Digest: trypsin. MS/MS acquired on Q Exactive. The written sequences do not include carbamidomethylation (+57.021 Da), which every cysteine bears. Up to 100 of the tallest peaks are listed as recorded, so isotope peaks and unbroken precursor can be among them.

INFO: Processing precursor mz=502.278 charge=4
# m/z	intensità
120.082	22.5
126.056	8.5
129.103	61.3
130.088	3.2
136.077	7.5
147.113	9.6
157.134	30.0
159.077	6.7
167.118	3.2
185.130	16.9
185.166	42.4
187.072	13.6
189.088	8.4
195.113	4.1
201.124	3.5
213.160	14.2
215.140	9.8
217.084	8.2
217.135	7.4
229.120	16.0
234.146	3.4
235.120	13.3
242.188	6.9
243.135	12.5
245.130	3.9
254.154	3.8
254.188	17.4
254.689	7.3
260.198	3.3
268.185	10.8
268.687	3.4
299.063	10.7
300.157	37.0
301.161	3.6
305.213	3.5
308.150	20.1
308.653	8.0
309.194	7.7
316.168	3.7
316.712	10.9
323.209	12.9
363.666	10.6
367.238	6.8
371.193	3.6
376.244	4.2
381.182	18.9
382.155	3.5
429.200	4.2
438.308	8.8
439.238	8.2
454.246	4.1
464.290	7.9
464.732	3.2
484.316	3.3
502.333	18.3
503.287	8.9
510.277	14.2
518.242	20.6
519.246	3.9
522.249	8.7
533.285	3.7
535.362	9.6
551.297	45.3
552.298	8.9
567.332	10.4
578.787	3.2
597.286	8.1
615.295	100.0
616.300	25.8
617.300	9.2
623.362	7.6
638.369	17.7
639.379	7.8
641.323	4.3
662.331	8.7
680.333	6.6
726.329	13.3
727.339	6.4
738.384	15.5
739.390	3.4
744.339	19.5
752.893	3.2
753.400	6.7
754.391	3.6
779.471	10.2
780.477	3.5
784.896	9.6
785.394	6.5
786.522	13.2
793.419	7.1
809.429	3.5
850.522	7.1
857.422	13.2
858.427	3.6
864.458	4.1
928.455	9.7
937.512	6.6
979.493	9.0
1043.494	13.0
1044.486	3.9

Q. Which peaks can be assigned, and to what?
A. 147.113: y1 +K, 234.146: y2 +S, 381.182: y3 +M[Oxidation], 518.242: y4 +H, 615.295: y5 +P, 308.150: y5^2, 744.339: y6 +E, 857.422: y7 +L, 928.455: y8 +A, 464.732: y8^2, 1043.494: y9 +D, 522.249: y9^2, 578.787: y10^2 +L, 784.896: y14^2, 213.160: b2 +VL, 438.308: b4 +KP, 535.362: b5 +P, 268.185: b5^2, 316.712: b6^2 +P, 779.471: b7 +F, 850.522: b8 +A, 129.103: y1-H2O, 130.088: y1-NH3, 454.246: y4-CH4SO, 551.297: y5-CH4SO, 597.286: y5-H2O, 726.329: y6-H2O, 363.666: y6-H2O^2, 793.419: y7-CH4SO, 864.458: y8-CH4SO, 979.493: y9-CH4SO, 752.893: y14-CH4SO^2, 623.362: b12-NH3^2, 185.166: a2, 157.134: internal-AL-CO, 159.077: internal-DA-CO, 167.118: internal-PP-CO, 185.130: internal-AL, 187.072: internal-DA, 195.113: internal-PP, 201.124: internal-LD-CO, 215.140: internal-LE-CO, 217.135: internal-PF-CO, 229.120: internal-LD, 235.120: internal-PH, 242.188: internal-LK, 243.135: internal-LE, 245.130: internal-PF, 300.157: internal-ALD, 316.168: internal-PFA, 323.209: internal-KPP, 371.193: internal-ALDA, 382.155: internal-PHM[Oxidation], 429.200: internal-DALE, 439.238: internal-PPPF, 510.277: internal-PPPFA, 120.082: imm F, 268.687: b5^2 iso1, 301.161: internal-ALD iso1, 308.653: y5^2 iso1, 519.246: y4 iso1, 552.298: y5-CH4SO iso1, 616.300: y5 iso1, 617.300: y5 iso2, 727.339: y6-H2O iso1, 780.477: b7 iso1, 785.394: y14^2 iso1, 858.427: y7 iso1

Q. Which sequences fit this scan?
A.
* VLKPPPFALDALEPHM[Oxidation]SK, probability 99%

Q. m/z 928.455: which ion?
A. Peak at m/z 928.455, assigned y8: the last 8 residues (ALEPHMSK), charge 1+.

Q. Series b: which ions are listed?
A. b2, b4, b5, b6, b7 and b8.

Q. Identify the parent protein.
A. Superoxide dismutase [Fe] 1, chloroplastic (FSD1, P21276), residues 12 to 29 (not unique: other genes encoding it, 1).

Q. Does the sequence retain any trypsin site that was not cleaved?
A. Missed cleavages: none.